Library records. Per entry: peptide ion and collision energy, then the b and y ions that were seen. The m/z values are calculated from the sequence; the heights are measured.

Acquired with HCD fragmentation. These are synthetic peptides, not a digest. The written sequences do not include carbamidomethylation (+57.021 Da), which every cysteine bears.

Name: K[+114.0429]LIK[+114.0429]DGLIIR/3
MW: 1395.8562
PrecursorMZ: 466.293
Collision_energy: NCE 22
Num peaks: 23
175.119 8 y1
201.147 6 y3++
257.689 5 y4++
286.200 2 y5++
288.203 28 y2
356.229 59 b2
401.287 100 y3
413.743 42 b5++
442.253 13 b6++
464.782 70 y7++
469.313 52 b3
498.795 37 b7++
514.371 29 y4
521.324 40 y8++
555.338 10 b8++
571.393 61 y5
577.866 5 y9++
686.420 61 y6
711.451 5 b4
826.478 6 b5
883.500 7 b6
928.557 3 y7
996.584 6 b7

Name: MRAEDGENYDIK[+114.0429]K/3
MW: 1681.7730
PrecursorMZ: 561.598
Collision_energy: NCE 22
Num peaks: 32
147.113 14 y1
251.671 2 y3++
288.149 3 b2
309.184 2 y4++
330.642 4 b6++
359.186 1 b3
389.251 23 y2
390.716 23 y5++
395.163 25 b7++
447.738 32 y6++
452.185 36 b8++
488.229 9 b4
502.335 33 y3
512.259 3 y7++
533.717 28 b9++
540.770 10 y8++
591.230 24 b10++
598.283 2 y9++
603.255 20 b5
617.362 100 y4
647.772 3 b11++
660.277 23 b6
698.323 1 y11++
768.841 12 b12++
776.374 6 y12++
780.425 40 y5
789.320 56 b7
894.468 18 y6
903.362 49 b8
1066.426 2 b9
1181.453 5 b10
1294.537 2 b11

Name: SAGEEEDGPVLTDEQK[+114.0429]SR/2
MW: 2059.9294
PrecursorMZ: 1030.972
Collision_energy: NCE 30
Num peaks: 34
159.076 10 b2
175.119 9 y1
216.098 10 b3
262.151 21 y2
345.140 16 b4
474.183 13 b5
504.289 15 y3
603.226 9 b6
632.347 19 y4
643.839 6 y10++
672.349 7 y11++
718.253 17 b7
729.863 3 y12++
761.390 34 y5
775.274 10 b8
794.384 3 y13++
858.905 4 y14++
872.327 3 b9
876.417 37 y6
943.916 1 b17++
951.937 6 y16++
971.395 11 b10
977.465 100 y7
987.456 1 y17++
1084.479 6 b11
1090.549 86 y8
1185.527 2 b12
1189.617 7 y9
1286.670 49 y10
1300.554 1 b13
1343.691 60 y11
1458.718 27 y12
1587.761 11 y13
1716.803 4 y14

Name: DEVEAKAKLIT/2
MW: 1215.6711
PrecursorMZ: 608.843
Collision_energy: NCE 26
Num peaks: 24
120.066 6 y1
233.150 28 y2
245.077 100 b2
344.145 43 b3
346.234 3 y3
436.230 2 b8++
437.274 9 y8++
473.188 18 b4
474.329 6 y4
486.808 50 y9++
492.772 26 b9++
544.225 12 b5
545.366 13 y5
549.314 92 b10++
551.329 16 y10++
672.320 3 b6
673.461 14 y6
743.357 7 b7
744.498 22 y7
871.452 16 b8
873.540 29 y8
972.609 10 y9
984.536 29 b9
1097.620 6 b10

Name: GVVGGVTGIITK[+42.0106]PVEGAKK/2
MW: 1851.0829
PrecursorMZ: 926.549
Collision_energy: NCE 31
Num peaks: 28
147.113 4 y1
157.097 11 b2
256.166 8 b3
275.208 4 y2
313.187 12 b4
370.208 23 b5
403.266 15 y4
469.277 12 b6
532.309 13 y5
570.325 3 b7
613.379 3 y11++
627.346 6 b8
631.377 2 y6
692.414 10 y13++
728.430 100 y7
740.430 11 b9
798.970 9 y16++
848.504 8 y17++
853.514 3 b10
898.536 25 y8
999.583 57 y9
1112.667 73 y10
1225.751 17 y11
1282.773 54 y12
1383.821 73 y13
1482.889 8 y14
1539.911 7 y15
1596.932 20 y16

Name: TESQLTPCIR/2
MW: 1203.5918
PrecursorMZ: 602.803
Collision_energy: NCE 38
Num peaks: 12
175.119 46 y1
231.098 61 b2
288.203 6 y2
318.130 7 b3
446.188 3 b4
448.234 5 y3
545.286 100 y4
559.272 2 b5
646.334 66 y5
759.418 61 y6
887.477 14 y7
974.509 48 y8

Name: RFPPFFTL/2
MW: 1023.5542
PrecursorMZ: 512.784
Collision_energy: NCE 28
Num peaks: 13
132.102 12 y1
233.150 36 y2
249.645 7 b4++
304.177 7 b2
323.179 2 b5++
380.218 2 y3
396.713 4 b6++
401.230 4 b3
447.237 17 b7++
645.351 79 b5
721.392 3 y6
792.419 100 b6
893.467 24 b7

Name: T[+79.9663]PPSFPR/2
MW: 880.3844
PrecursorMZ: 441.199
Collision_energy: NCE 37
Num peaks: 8
175.119 7 y1
272.172 9 y2
302.166 11 y5++
350.692 9 y6++
419.240 5 y3
506.272 35 y4
603.325 100 y5
700.378 11 y6

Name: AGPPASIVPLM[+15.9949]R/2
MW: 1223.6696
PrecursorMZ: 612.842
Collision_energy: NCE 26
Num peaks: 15
226.119 4 b3
323.171 2 b4
394.208 5 b5
481.241 2 b6
500.286 2 y9++
532.291 15 y4
548.813 100 y10++
577.324 3 y11++
594.325 3 b7
631.360 8 y5
693.393 6 b8
744.444 4 y6
831.476 7 y7
902.513 4 y8
999.566 16 y9

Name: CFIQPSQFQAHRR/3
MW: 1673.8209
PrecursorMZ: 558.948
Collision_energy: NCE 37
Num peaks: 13
175.119 35 y1
308.106 36 b2
407.725 4 y6++
421.190 11 b3
471.754 3 y7++
515.271 10 y8++
539.316 2 y4
563.797 100 y9++
627.826 23 y10++
684.368 51 y11++
757.902 12 y12++
1029.534 5 y8
1126.586 8 y9

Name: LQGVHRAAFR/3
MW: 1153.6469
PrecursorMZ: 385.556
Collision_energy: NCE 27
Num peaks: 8
175.119 4 y1
242.150 5 b2
310.685 2 y5++
379.214 5 y6++
428.749 3 y7++
457.259 100 y8++
464.262 2 y4
521.289 60 y9++

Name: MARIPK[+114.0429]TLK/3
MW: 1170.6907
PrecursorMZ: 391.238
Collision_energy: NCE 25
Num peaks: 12
147.113 11 y1
203.085 1 b2
260.197 4 y2
350.721 6 y5++
359.186 5 b3
361.245 7 y3
406.234 2 b6++
472.270 8 b4
485.314 11 y7++
520.832 100 y8++
603.382 3 y4
700.435 5 y5